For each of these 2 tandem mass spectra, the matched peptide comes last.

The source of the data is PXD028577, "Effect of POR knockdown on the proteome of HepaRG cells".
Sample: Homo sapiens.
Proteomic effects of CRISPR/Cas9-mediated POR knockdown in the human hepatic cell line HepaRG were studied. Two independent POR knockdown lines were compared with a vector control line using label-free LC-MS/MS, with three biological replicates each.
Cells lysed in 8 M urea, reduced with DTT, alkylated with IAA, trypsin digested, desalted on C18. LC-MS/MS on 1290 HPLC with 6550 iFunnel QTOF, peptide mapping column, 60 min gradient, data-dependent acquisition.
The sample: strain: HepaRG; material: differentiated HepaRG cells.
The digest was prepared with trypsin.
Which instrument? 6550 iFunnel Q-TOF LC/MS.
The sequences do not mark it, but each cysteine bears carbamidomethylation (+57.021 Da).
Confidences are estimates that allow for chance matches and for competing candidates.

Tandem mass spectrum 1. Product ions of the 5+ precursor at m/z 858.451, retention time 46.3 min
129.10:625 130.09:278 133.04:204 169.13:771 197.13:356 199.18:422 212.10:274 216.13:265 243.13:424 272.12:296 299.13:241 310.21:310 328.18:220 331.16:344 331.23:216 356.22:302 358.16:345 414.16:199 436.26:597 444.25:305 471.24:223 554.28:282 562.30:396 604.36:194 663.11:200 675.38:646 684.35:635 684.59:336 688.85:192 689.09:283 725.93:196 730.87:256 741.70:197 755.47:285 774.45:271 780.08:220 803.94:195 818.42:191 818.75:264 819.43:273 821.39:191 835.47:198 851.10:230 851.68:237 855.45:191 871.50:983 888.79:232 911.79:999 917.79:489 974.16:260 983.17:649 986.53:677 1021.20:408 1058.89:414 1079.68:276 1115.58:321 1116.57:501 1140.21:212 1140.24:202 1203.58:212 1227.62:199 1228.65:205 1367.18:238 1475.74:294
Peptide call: SKDIVLVAYSALGSHREEPWVDPNSPVLLEDPVLCALAK
Probability correct: 0.90
Alternatives: none in contention
Formula: C193H307N49O59S
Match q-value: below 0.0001
Labelled peaks: 129.10 -> y1-H2O, 130.09 -> y1-NH3, 133.04 -> C(cam) immonium, 216.13 -> b2, 299.13 -> int. PNS, 310.21 -> int. PVL, 331.16 -> b3, 331.23 -> y3, 356.22 -> int. LLE, 358.16 -> int. LED, 414.16 -> int. DPNS, 436.26 -> y8^2+, 444.25 -> b4, 471.24 -> int. LLED, 562.30 -> y5, 675.38 -> y6, 755.47 -> b7, 774.45 -> y7, 780.08 -> b21^3+, 803.94 -> y15-H2O^2+, 818.42 -> b22^3+, 871.50 -> y8, 888.79 -> b24^3+, 917.79 -> b25^3+, 983.17 -> b27^3+, 986.53 -> y9, 1115.58 -> y10, 1228.65 -> y11, 1367.18 -> b25-H2O^2+

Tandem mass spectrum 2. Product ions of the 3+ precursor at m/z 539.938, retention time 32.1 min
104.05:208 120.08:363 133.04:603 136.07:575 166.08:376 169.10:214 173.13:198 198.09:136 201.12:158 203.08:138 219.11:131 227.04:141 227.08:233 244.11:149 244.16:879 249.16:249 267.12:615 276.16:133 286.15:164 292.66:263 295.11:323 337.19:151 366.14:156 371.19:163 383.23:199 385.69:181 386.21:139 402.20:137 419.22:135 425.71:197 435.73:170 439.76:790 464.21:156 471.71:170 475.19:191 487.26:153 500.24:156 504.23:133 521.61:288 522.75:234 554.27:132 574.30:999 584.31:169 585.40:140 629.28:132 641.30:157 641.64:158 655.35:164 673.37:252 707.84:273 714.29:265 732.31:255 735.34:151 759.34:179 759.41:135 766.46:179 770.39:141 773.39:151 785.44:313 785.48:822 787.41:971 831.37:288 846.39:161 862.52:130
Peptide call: WGLGGTCVNVGCIPK
Probability correct: 0.90
Alternatives: none in contention
Formula: C70H112N20O20S2
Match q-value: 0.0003
Labelled peaks: 133.04 -> C(cam) immonium, 244.11 -> b2, 244.16 -> y2, 337.19 -> y6^2+, 385.69 -> y7-NH3^2+, 475.19 -> int. TCVN, 554.27 -> b6-H2O, 574.30 -> y5, 673.37 -> y6, 707.84 -> y14-NH3^2+, 714.29 -> b7-H2O, 732.31 -> b7, 770.39 -> y7-NH3, 787.41 -> y7, 831.37 -> b8